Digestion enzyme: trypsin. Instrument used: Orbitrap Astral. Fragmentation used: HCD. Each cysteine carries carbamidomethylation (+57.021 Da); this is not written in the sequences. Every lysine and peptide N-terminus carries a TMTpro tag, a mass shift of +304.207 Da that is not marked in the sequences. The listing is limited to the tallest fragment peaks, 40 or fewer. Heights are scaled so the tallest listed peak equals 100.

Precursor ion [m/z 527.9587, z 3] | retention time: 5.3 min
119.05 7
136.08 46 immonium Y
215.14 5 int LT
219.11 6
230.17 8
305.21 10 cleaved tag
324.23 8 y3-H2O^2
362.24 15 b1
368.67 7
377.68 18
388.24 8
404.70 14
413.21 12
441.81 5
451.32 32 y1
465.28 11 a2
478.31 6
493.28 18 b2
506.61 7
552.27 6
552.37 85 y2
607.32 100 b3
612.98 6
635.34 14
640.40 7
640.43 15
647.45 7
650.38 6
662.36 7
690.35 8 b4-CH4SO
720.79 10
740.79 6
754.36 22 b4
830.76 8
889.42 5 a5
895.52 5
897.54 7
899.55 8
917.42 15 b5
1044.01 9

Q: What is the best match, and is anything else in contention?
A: GMNM(ox)YLTK
P(correct): 99%